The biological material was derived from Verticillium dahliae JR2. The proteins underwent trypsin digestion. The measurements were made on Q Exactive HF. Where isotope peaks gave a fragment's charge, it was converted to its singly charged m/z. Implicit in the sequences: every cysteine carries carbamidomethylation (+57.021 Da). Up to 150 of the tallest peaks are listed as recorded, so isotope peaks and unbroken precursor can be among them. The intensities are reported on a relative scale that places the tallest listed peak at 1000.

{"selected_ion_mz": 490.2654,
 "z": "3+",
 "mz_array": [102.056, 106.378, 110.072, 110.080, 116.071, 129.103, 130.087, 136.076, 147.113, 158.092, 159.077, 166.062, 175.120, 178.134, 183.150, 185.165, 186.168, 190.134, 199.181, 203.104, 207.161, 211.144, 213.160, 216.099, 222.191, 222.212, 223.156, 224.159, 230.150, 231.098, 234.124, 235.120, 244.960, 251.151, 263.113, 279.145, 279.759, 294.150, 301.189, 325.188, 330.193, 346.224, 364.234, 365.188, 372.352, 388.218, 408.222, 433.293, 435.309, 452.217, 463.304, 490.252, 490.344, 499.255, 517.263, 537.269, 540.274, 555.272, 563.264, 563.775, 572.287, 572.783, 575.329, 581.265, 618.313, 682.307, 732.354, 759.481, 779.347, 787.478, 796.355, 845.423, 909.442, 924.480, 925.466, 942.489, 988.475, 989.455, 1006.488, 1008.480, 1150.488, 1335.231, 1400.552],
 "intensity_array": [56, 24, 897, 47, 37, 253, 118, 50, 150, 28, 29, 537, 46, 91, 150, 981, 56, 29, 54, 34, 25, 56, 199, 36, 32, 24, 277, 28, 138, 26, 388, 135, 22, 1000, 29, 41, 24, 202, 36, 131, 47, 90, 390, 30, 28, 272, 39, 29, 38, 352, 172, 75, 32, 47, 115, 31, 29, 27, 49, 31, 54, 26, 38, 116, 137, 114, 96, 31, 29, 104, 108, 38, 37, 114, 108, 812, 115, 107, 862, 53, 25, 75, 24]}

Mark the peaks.
mz,ion
147.11,y(1)
294.15,y(2)
365.19,y(3)
452.22,y(4)
581.27,y(5)
682.31,y(6)
796.36,y(7)
909.44,y(8)
1006.49,y(9)
572.29,y(10)++
213.16,b(2)
463.30,b(4)
787.48,b(7)
129.10,y(1)-H2O
130.09,y(1)-NH3
230.15,y(2)-CH4SO
301.19,y(3)-CH4SO
388.22,y(4)-CH4SO
517.26,y(5)-CH4SO
618.31,y(6)-CH4SO
732.35,y(7)-CH4SO
942.49,y(9)-CH4SO
988.48,y(9)-H2O
989.46,y(9)-NH3
563.26,y(10)-H2O++
563.78,y(10)-NH3++
185.17,a(2)
435.31,a(4)
159.08,SA internal
183.15,PL-CO internal
203.10,TE-CO internal
211.14,PL internal
216.10,NT internal
223.16,IH-CO internal
231.10,TE internal
235.12,HP internal
251.15,IH internal
325.19,PLN internal
364.23,IIH internal
102.06,immonium E
110.07,immonium H
186.17,a(2) iso1
224.16,IH-CO internal iso1

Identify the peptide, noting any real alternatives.
* VIIHPLNTESAM(ox)K [confident]

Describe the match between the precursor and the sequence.
The m/z calculates to 490.2658, so the error is -0.8 ppm.

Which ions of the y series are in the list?
y1, y2, y3, y4, y5, y6, y7, y8, y9 and y10.

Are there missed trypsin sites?
Missed cleavages: none.